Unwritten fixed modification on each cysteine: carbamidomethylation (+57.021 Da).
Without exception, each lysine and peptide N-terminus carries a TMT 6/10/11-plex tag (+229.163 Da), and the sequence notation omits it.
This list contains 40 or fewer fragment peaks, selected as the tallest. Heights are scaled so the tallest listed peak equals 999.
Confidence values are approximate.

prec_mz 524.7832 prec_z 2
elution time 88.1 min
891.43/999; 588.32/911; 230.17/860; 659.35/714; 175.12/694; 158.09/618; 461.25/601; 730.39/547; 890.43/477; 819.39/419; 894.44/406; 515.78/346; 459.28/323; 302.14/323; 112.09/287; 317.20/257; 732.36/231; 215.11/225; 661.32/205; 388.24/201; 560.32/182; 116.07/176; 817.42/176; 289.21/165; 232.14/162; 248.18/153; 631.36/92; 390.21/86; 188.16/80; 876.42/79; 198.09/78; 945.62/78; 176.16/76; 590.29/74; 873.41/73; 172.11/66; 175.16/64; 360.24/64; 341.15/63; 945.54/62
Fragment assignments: y(1) at 175.12 | y(2) at 232.14 | y(4) at 390.21 | y(5) at 461.25 | y(6) at 590.29 | y(7) at 661.32 | y(8) at 732.36 | b(1) at 317.20 | b(2) at 388.24 | b(3) at 459.28 | b(4) at 588.32 | b(5) at 659.35 | b(6) at 730.39 | b(7) at 817.42 | y(1)-NH3 at 158.09 | y(2)-NH3 at 215.11 | y(3)-NH3 at 302.14 | a(1) at 289.21 | a(2) at 360.24 | a(4) at 560.32 | a(5) at 631.36 | precursor-H2O^2+ at 515.78 | R-NH3 immonium at 112.09 | intact tag at 230.17
Sequences that fit:
1. SAAEAASGR 0.99
Mods: only the fixed ones | Theoretical neutral mass: 1047.5512 Da | Matched intensity: 71% | Taxon: Chlamydomonas reinhardtii | Neutral mass: 1047.552 Da

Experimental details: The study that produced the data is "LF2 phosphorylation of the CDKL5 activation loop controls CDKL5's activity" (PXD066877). Organism: Chlamydomonas reinhardtii. Recorded for this sample: method: TMT 6-plex, Q Exactive Plus. Protease for the digest: trypsin. Fragmentation was done with HCD.